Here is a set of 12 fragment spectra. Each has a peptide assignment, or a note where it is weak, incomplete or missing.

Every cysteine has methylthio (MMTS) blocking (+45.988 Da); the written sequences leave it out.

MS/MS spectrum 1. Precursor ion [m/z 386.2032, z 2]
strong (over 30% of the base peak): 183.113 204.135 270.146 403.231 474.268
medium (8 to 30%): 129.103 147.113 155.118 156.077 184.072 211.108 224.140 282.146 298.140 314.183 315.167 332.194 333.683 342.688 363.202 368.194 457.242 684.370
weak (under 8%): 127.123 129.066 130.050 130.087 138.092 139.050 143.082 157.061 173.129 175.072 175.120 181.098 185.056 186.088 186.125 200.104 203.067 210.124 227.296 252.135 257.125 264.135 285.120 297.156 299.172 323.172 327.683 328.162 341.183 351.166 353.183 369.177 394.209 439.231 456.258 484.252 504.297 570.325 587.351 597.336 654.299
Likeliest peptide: DS[-18.0106]LAAQGK (low, 50%) / D[-18.0106]SLAAQGK (low, 40%)
Localization is not certain.
Annotated peaks, assuming the first: y5 474.268 | a3 270.146 | internal S[-18.0106]L 183.113 | y4 403.231 | y2 204.135 | y3-NH3 315.167 | b3 298.140 | y1-H2O 129.103 | y3 332.194 | y5-NH3 457.242 | y1 147.113 | y3-H2O 314.183 | internal S[-18.0106]L-CO 155.118 | y2-H2O 186.125 | b2 185.056 | y1-NH3 130.087 | a2 157.061 | internal AQ 200.104 | internal AA 143.082 | y6-NH3 570.325 | b4 369.177 | b4-H2O 351.166 | internal AAQG 328.162 | y6 587.351 | internal QG 186.088 | internal AQG 257.125 | a4 341.183

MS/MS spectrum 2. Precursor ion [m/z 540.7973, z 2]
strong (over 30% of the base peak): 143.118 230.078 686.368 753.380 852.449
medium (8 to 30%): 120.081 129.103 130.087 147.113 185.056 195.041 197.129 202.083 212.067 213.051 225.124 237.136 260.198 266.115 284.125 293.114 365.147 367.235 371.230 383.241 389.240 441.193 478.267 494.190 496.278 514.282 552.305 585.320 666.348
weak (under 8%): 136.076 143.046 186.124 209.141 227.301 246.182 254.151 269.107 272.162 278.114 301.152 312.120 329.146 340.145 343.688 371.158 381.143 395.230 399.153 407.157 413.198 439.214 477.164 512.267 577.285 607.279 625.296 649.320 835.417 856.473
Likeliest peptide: [-18.0106]-ELGITAMHVK (medium, 70%)
Annotated peaks: y6 686.368 | a4 367.235 | y1 147.113 | y5 585.320 | internal TAMH 441.193 | y4 514.282 | y1-NH3 130.087 | y3 383.241 | b2 225.124 | a2 197.129 | y1-H2O 129.103 | b5 496.278 | b5-H2O 478.267 | internal AMH 340.145 | y2 246.182 | y8 856.473 | y6 2+ 343.688 | a3 254.151 | internal AMHV 439.214 | internal GIT 272.162 | b8 835.417 | b4 395.230

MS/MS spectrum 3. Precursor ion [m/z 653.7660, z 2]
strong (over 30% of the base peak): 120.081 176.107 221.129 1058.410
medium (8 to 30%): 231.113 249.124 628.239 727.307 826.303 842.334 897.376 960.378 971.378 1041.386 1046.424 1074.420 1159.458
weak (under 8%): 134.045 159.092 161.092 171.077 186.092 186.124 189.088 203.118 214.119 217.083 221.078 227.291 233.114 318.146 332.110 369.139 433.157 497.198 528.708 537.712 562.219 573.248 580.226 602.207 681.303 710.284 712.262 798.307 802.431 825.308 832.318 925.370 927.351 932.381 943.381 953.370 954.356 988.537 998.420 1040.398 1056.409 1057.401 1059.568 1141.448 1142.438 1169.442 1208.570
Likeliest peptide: no confident match

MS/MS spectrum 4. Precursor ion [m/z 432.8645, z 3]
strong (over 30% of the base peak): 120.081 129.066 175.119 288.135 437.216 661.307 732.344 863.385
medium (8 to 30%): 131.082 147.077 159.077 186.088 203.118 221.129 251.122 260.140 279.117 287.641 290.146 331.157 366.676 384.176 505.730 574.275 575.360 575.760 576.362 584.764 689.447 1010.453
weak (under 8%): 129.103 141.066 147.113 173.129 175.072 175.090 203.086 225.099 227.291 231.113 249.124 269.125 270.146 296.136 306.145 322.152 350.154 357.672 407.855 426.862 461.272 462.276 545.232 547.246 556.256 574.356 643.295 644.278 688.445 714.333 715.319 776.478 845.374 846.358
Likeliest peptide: GAGTFMASHFDR (high, 99%)
Bond coverage: 10 of 11
Annotated peaks: y6 732.344 | Imm-F 120.081 | b2 129.066 | y7 863.385 | y5 661.307 | internal GTF-H2O 288.135 | y1 175.119 | y3 437.216 | y4 574.275 | y6 2+ 366.676 | internal FM-CO 251.122 | y8 2+ 505.730 | y4 2+ 287.641 | internal TF-CO 221.129 | y8 1010.453 | y5 2+ 331.157 | internal GT-CO 131.082 | y10-H2O 2+ 575.760 | internal GT 159.077 | y10 2+ 584.764 | internal FM 279.117 | b3 186.088 | y2 290.146 | internal TF 249.124 | internal GTF 306.145 | internal GT-H2O 141.066 | internal MA-CO 175.090 | internal SH 225.099 | y6-H2O 714.333 | y6-NH3 715.319 | p-H2O 3+ 426.862 | y5-H2O 643.295 | y9 2+ 556.256 | internal MA 203.086 | internal ASH 296.136 | y6-H2O 2+ 357.672 | y9-H2O 2+ 547.246 | internal TF-H2O 231.113 | internal FMA 350.154 | y5-NH3 644.278 | y7-NH3 846.358 | y5-H2O 2+ 322.152 | b4-H2O 269.125 | y7-H2O 845.374

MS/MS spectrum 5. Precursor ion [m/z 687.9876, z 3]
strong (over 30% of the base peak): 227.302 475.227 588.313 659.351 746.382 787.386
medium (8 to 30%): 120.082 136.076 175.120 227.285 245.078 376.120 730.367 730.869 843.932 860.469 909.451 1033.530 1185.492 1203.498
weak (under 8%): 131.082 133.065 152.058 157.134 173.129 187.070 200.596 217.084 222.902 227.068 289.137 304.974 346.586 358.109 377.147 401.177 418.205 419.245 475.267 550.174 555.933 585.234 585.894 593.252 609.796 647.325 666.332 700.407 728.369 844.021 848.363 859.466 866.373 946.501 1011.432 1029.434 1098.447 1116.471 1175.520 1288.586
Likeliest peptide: unknown

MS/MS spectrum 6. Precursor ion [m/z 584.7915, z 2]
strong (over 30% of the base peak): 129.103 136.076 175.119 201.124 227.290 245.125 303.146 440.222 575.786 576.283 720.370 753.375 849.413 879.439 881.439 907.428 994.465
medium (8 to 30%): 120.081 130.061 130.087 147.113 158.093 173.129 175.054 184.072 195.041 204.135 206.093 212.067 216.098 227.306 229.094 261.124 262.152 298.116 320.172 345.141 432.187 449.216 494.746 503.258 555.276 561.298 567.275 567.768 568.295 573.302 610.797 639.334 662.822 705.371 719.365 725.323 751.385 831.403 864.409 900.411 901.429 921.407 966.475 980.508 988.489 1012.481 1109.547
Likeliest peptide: YREFES[-18.0106]ISR (fairly high, 85%)
Bond coverage: 7 of 8
Annotated peaks: y7 849.413 | Imm-Y 136.076 | y1 175.119 | b2-NH3 303.146 | y6 720.370 | p-NH3 2+ 576.283 | p-H2O 2+ 575.786 | b7 907.428 | internal IS 201.124 | b8 994.465 | a7 879.439 | y2-NH3 245.125 | y8-NH3 2+ 494.746 | y1-NH3 158.093 | y5 573.302 | y8-NH3 988.489 | b2 320.172 | y7-H2O 831.403 | y8 2+ 503.258 | y2 262.152 | a8 966.475 | internal IS-CO 173.129 | b3-NH3 432.187 | Imm-F 120.081 | b3 449.216 | b5 725.323

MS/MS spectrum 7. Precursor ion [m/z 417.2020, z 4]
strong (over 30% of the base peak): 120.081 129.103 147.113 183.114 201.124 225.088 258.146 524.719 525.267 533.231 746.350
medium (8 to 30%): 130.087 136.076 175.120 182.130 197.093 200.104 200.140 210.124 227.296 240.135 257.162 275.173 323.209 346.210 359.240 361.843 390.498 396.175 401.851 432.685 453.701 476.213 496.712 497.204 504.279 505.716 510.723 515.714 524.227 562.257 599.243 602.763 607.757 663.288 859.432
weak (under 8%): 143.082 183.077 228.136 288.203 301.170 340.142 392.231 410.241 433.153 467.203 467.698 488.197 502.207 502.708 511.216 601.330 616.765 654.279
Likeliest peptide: QVLSDLQENPSAAQK + a potassium ion in place of a proton (+37.956 Da) (site open) (fairly high, 90%)
Annotated peaks: y1-H2O 129.103 | b5-H2O 525.267 | y2-NH3 258.146 | y1 147.113 | y3 346.210 | y1-NH3 130.087 | b2-H2O 210.124 | y2-H2O 257.162 | y12 2+ 663.288 | y9-NH3 2+ 497.204 | b3-H2O 323.209 | y5 504.279 | a2 200.140 | y2 275.173 | y9 2+ 505.716 | y10 2+ 562.257 | y9-H2O 2+ 496.712 | y8-H2O 2+ 432.685 | b4-H2O 410.241 | y6 2+ 301.170 | b2 228.136 | y12-H2O 2+ 654.279 | y6 601.330

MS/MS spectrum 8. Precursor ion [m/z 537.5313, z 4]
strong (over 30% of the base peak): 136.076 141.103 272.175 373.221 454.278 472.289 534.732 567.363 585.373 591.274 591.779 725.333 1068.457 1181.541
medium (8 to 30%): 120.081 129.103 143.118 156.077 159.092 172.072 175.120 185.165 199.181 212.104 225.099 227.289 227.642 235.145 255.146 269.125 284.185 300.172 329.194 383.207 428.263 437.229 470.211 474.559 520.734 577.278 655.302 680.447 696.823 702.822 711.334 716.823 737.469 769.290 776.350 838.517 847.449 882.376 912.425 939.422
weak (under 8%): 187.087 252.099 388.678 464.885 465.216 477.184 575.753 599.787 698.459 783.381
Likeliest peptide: unknown

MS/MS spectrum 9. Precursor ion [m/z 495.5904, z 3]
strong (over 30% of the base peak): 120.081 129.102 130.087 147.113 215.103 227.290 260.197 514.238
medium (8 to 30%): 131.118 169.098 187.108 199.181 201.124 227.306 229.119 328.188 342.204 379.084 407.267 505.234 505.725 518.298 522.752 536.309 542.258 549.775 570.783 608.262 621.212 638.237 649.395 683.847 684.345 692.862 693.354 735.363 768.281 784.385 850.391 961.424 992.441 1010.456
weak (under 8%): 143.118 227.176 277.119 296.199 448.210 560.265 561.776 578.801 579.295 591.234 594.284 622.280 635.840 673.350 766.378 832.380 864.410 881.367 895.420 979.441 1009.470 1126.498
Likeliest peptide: VDLLNQEIEFLK + an aluminium ion in place of three protons (+23.958 Da) (site open) (fairly high, 90%)
Protein match: Keratin, type II cytoskeletal 2 epidermal (KRT2, P35908)
Location: 303-314
Protein's organism: Homo sapiens
Annotated peaks: y1 147.113 | y1-NH3 130.087 | y1-H2O 129.102 | Imm-F 120.081 | y2 260.197 | b2 215.103 | y8-NH3 2+ 514.238 | internal DL 229.119 | a2 187.108 | y3 407.267 | internal DL-CO 201.124 | b3 328.188 | y4-H2O 542.258 | internal LL-CO 199.181 | y11 2+ 693.354 | internal DLL 342.204 | y6-H2O 784.385 | y11-H2O 2+ 684.345 | y8 2+ 522.752 | y9-NH3 2+ 570.783 | y10 2+ 635.840 | y4 560.265 | internal LL 227.176 | y5 673.350 | y9 2+ 579.295

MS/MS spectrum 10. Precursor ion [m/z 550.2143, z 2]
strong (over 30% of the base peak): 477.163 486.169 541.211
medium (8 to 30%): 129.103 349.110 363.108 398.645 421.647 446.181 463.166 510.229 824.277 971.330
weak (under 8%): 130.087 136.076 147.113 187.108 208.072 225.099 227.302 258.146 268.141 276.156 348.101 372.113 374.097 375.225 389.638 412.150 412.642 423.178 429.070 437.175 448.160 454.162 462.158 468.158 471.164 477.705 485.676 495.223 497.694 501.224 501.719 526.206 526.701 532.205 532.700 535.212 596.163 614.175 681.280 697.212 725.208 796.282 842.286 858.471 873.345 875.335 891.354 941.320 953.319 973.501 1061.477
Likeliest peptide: SHCIAEVEK, carrying a calcium ion in place of two protons (+37.947 Da) at an undetermined site (fairly high, 90%)
Protein match: Albumin (ALB, P02769)
Location: 310-318
Protein's organism: Bos taurus
Annotated peaks: p-H2O 2+ 541.211 | b8 2+ 477.163 | b6 2+ 363.108 | y1-H2O 129.103 | b7 824.277 | y1 147.113 | b2 225.099 | a7 796.282 | b6 725.208 | y1-NH3 130.087 | b8 953.319 | y2-H2O 258.146 | b3 374.097 | b7 2+ 412.642 | a6 697.212 | y2 276.156 | y7 875.335 | b8-H2O 2+ 468.158 | y8-H2O 2+ 497.694 | y3 375.225

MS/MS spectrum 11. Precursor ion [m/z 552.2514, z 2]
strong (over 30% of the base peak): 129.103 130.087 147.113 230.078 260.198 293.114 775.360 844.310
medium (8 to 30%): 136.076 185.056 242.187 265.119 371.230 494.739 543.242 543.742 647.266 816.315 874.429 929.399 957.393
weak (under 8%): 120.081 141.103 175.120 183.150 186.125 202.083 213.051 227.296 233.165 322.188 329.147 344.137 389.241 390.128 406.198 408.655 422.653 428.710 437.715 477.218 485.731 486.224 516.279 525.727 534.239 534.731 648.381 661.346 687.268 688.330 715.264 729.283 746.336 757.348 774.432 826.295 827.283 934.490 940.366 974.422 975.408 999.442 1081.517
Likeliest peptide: none found

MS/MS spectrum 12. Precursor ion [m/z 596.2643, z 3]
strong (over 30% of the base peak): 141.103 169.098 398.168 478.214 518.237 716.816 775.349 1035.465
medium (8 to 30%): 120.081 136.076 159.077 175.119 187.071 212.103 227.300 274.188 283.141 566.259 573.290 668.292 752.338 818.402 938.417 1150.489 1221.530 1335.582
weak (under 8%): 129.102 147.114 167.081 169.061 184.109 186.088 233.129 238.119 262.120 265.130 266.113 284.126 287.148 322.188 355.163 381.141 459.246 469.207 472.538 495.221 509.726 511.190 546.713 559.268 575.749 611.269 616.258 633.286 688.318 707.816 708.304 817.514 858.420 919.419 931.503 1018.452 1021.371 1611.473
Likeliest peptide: N[+0.9840]APAPNADPYSDNHFR (fairly high, 95%)
Bond coverage: 14 of 15
Protein match: Phragmoplastin DRP1C (DRP1C, Q8LF21)
Location: 509-524
Protein's organism: Arabidopsis thaliana
Annotated peaks: y8 1035.465 | internal AP-CO 141.103 | internal PNAD 398.168 | y12 2+ 716.816 | y8 2+ 518.237 | internal AP 169.098 | y6 775.349 | a2 159.077 | internal PN 212.103 | internal APN 283.141 | Imm-Y 136.076 | y4 573.290 | y9 1150.489 | b2 187.071 | b6 566.259 | y1 175.119 | y10 1221.530 | y13 2+ 752.338 | y7 938.417 | Imm-F 120.081 | y11 1335.582 | y11 2+ 668.292 | internal NA 186.088 | y9 2+ 575.749 | b3 284.126 | y2 322.188 | y12-NH3 2+ 708.304 | y4 2+ 287.148 | internal PN-CO 184.109 | y3 459.246 | y5 688.318 | y8-NH3 2+ 509.726 | internal PNADP 495.221 | y12-H2O 2+ 707.816 | y10 2+ 611.269 | b3-H2O 266.113 | b2-H2O 169.061 | b4 355.163

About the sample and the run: Origin (species): Arabidopsis thaliana. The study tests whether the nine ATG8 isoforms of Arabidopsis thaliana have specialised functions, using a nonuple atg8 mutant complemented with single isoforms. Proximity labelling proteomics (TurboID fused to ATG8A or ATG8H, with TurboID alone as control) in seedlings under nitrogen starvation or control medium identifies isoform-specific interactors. Experimental condition: strain: Col-0; material: seedlings, 7-day-old; extract: streptavidin pull-down of biotinylated proteins, on-bead trypsin digest. enzyme=trypsin. Fragmentation by HCD; spectra measured on Orbitrap Exploris 480.